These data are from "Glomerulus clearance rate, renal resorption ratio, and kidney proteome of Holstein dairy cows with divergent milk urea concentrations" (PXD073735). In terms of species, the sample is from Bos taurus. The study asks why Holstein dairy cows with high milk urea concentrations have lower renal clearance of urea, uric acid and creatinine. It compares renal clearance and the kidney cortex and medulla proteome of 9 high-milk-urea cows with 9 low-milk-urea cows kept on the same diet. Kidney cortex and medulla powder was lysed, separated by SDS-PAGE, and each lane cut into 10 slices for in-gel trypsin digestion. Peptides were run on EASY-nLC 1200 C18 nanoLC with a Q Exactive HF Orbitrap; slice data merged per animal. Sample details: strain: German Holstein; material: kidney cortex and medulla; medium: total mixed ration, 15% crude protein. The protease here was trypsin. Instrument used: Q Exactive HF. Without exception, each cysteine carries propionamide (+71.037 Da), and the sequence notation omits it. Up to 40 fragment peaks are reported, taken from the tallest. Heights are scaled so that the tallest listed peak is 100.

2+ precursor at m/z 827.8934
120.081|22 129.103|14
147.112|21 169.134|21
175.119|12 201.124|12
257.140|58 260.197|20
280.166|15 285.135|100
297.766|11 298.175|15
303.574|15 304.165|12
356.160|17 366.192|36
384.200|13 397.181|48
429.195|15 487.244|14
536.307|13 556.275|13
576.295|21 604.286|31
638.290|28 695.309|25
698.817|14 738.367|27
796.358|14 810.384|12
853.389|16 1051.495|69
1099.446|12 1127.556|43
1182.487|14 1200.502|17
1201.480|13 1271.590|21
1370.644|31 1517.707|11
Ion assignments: 147.112 -> y1 +K; 260.197 -> y2 +L; 536.307 -> y4 +FE; 738.367 -> y6 +SD; 853.389 -> y7 +N[Deamidated]; 1051.495 -> y9 +PT; 1271.590 -> y11 +GY; 1370.644 -> y12 +V; 1517.707 -> y13 +F; 285.135 -> b2 +HF; 384.200 -> b3 +V; 604.286 -> b5 +GY; 129.103 -> y1-H2O; 366.192 -> b3-H2O; 257.140 -> a2; 576.295 -> a5; 304.165 -> FVG internal; 120.081 -> immonium F
Suggested sequence: HFVGYPTN[Deamidated]SDFELK (98%)
Theoretical neutral mass: 1653.7675 Da
Intensity explained: 57%
Bonds covered: 9 of 13
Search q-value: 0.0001
Protein match: Prostaglandin reductase 1 (PTGR1, Q3SZJ4)
Position in protein: 12-25
Residues the ladder does not order: G4-Y5, P6-T7, S9-D10, F11-E12